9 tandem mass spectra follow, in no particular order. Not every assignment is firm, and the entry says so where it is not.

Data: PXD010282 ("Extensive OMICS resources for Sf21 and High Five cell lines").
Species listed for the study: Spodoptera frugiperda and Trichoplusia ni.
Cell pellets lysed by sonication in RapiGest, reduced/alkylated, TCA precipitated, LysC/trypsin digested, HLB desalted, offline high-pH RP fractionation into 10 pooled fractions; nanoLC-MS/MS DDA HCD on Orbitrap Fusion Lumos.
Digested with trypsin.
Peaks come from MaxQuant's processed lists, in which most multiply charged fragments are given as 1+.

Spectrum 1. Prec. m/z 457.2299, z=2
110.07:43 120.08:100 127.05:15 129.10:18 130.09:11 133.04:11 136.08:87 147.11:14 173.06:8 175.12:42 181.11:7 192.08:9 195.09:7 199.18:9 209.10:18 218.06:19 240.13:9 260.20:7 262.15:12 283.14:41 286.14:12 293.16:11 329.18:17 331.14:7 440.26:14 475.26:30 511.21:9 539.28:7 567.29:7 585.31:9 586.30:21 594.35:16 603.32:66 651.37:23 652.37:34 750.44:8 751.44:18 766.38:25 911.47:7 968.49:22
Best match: FYQNVSR (confidence 95%)
Precursor neutral mass: 912.445 Da
Marked peaks: imm F = 120.08, imm Y = 136.08, y1 = 175.12, y2 = 262.15, a2 = 283.14, y5-H2O 2+ = 293.16, y4 = 475.26, y5-H2O = 585.31, y5-NH3 = 586.30, y5 = 603.32, y6 = 766.38

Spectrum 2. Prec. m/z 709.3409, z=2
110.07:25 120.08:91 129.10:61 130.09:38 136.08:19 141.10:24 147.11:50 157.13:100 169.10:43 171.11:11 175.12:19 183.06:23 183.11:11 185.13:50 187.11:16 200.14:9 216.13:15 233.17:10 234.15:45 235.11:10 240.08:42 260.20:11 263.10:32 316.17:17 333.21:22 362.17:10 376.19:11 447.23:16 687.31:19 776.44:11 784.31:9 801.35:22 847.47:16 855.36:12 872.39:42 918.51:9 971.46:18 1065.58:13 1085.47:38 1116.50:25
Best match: IAM[+15.9949]TKSDAHANDK (confidence 50%)
Precursor neutral mass: 1416.667 Da
Marked peaks: imm H = 110.07, y1-H2O = 129.10, y1-NH3 = 130.09, y1 = 147.11, a2 = 157.13, b2 = 185.13, b6-NH3 2+ = 316.17, y3 = 376.19, y4 = 447.23, b9 = 971.46

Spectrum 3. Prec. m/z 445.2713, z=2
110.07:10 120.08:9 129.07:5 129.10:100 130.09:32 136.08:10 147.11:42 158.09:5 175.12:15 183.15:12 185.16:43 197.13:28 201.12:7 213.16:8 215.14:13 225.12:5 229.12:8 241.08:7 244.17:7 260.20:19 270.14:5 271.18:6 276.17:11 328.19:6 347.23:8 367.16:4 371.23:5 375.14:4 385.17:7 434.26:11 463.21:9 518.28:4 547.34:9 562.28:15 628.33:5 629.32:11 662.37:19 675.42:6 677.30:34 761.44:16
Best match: KVDISSLK (confidence 99%)
Precursor neutral mass: 888.528 Da
Marked peaks: y1-H2O = 129.10, y1-NH3 = 130.09, y1 = 147.11, y2 = 260.20, int VDI = 328.19, y3 = 347.23, y4 = 434.26, y5 = 547.34, y6 = 662.37, y7 = 761.44

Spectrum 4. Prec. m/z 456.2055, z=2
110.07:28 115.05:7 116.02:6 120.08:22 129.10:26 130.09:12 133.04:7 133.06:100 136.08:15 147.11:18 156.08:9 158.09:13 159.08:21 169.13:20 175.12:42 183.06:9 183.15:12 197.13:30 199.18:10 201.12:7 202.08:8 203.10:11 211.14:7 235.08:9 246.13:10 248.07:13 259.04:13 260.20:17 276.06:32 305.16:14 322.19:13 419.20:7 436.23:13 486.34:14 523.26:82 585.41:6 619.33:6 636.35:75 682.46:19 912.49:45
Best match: DC[+57.0215]LSNFR (confidence 95%)
Precursor neutral mass: 910.396 Da
Marked peaks: imm F = 120.08, imm C(cam) = 133.04, y1-NH3 = 158.09, y1 = 175.12, int LS = 201.12, int SN = 202.08, a2 = 248.07, b2 = 276.06, y2-NH3 = 305.16, y2 = 322.19, y3-NH3 = 419.20, y3 = 436.23, y4 = 523.26, y5-NH3 = 619.33, y5 = 636.35

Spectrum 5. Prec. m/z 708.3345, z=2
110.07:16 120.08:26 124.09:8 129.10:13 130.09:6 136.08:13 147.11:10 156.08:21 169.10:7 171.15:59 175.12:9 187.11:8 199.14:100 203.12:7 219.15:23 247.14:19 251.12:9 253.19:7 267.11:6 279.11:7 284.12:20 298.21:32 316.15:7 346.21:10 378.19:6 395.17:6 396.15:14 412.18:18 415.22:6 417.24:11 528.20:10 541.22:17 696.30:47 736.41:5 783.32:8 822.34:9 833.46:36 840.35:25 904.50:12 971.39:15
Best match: none found
Precursor neutral mass: 1414.654 Da

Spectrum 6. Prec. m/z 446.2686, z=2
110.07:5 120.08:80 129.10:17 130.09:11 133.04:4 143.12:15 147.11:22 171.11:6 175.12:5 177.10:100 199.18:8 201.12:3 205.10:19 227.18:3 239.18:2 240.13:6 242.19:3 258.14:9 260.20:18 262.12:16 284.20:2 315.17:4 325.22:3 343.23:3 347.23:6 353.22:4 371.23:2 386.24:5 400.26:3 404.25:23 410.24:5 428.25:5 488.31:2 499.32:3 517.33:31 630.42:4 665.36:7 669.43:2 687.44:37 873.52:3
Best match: GFGIIGSLK (confidence 98%)
Precursor neutral mass: 890.523 Da
Marked peaks: imm F = 120.08, y1-H2O = 129.10, y1-NH3 = 130.09, int GI-CO = 143.12, y1 = 147.11, int GI = 171.11, a2 = 177.10, int II-CO = 199.18, int SL = 201.12, b2 = 205.10, int II = 227.18, int IGS-H2O = 240.13, y2-H2O = 242.19, int IGS = 258.14, y2 = 260.20, b3 = 262.12, int GII = 284.20, int IIGS = 371.23, y4-H2O = 386.24, y4 = 404.25, y5-H2O = 499.32, y5 = 517.33, y6 = 630.42, y7-H2O = 669.43, y7 = 687.44

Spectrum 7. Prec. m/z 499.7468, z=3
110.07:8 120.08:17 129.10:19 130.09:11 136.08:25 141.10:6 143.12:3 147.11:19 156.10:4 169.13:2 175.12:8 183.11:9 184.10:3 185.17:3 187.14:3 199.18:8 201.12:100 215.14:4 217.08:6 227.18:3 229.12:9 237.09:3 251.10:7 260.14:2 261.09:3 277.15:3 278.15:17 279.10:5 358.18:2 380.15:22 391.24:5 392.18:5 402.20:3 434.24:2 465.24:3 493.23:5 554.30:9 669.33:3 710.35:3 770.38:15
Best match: unknown
Precursor neutral mass: 1496.219 Da

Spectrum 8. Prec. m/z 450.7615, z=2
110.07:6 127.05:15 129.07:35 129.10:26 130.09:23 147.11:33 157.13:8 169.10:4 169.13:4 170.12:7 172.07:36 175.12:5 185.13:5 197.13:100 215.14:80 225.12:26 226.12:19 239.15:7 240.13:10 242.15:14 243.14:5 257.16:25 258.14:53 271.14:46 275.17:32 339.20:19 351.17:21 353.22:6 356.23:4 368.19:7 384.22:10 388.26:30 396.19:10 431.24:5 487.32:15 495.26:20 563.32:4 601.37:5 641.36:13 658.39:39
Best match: no reliable match
Precursor neutral mass: 899.508 Da

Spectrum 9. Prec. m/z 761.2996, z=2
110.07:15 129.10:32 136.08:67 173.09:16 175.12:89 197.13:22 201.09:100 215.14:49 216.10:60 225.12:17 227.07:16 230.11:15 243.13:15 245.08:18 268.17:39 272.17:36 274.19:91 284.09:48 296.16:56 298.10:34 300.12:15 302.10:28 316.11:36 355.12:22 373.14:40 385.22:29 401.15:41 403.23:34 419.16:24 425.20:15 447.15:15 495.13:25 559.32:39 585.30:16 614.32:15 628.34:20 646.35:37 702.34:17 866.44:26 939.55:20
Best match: not identified
Precursor neutral mass: 1520.585 Da